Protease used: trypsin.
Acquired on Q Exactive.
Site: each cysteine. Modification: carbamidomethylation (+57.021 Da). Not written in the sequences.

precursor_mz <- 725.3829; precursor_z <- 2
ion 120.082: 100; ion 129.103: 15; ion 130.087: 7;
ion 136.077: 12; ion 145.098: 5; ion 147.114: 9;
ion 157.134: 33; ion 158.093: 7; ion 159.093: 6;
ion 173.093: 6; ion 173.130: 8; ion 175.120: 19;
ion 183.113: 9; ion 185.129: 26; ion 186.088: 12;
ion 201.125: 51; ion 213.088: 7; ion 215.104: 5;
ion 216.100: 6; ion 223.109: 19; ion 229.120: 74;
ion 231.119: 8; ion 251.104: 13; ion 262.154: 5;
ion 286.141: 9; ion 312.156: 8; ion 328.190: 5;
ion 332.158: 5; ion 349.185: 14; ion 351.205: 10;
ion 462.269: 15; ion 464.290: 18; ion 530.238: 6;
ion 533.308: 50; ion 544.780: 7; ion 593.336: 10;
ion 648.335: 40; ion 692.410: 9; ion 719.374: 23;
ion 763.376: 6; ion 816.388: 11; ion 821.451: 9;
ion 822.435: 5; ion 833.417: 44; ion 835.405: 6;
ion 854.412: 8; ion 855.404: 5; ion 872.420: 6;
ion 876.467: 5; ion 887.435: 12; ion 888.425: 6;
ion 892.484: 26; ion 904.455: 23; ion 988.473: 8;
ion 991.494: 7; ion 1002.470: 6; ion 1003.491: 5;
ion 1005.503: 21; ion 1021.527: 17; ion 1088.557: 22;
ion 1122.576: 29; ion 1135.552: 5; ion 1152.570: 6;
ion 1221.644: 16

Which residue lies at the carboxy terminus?
K = lysine.

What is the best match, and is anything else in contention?
1. VEVTEAEVELGFK (confidence 0.99)

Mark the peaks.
[(120.082, "F immonium"), (129.103, "y1-H2O"), (130.087, "y1-NH3"), (147.114, "y1"), (201.125, "a2"), (229.120, "b2"), (328.190, "b3"), (351.205, "y3"), (464.290, "y4"), (593.336, "y5"), (821.451, "y7"), (892.484, "y8"), (1021.527, "y9"), (1122.576, "y10"), (1221.644, "y11")]

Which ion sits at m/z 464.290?
m/z 464.290: y4, the last 4 residues (LGFK), charge 1+.